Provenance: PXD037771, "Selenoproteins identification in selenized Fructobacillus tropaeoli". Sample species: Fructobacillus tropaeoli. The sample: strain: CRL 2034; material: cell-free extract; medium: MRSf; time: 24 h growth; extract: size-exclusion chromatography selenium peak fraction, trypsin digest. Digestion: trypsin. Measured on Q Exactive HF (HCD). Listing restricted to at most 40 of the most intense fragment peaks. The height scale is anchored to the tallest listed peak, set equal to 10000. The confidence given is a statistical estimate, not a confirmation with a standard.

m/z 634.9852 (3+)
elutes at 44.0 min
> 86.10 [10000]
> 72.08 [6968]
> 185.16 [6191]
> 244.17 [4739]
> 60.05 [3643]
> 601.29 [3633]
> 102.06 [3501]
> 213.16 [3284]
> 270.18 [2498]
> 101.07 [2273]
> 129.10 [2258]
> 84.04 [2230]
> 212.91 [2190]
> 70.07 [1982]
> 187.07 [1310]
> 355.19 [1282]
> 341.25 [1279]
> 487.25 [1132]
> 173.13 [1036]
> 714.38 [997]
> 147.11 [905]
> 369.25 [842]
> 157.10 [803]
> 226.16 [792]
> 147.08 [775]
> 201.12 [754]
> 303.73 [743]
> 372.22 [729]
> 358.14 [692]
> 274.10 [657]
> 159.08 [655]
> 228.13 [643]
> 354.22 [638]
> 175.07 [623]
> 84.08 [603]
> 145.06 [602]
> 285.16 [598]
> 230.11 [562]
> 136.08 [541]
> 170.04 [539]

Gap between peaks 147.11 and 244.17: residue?
For a gap of 97.06, the match is proline (P), with residue mass 97.05.

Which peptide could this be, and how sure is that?
VLGVQTGSSGESSLNDQPK - 0.99

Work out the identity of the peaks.
147.11 (y1 +K), 244.17 (y2 +P), 372.22 (y3 +Q), 487.25 (y4 +D), 601.29 (y5 +N), 714.38 (y6 +L), 213.16 (b2 +VL), 270.18 (b3 +G), 369.25 (b4 +V), 129.10 (y1-H2O), 226.16 (y2-H2O), 354.22 (y3-H2O), 355.19 (y3-NH3), 185.16 (a2), 341.25 (a4), 145.06 (int. GS), 147.08 (int. SS-CO), 157.10 (int. GV), 159.08 (int. TG), 173.13 (int. SL-CO), 175.07 (int. SS), 187.07 (int. GE), 201.12 (int. SL), 228.13 (int. VQ), 230.11 (int. QT), 274.10 (int. SGE), 285.16 (int. GVQ), 358.14 (int. NDQ), 60.05 (S immonium), 70.07 (P immonium), 72.08 (V immonium), 84.04 (E-H2O immonium), 84.08 (K-NH3 immonium), 86.10 (L/I immonium), 101.07 (Q immonium), 102.06 (E immonium)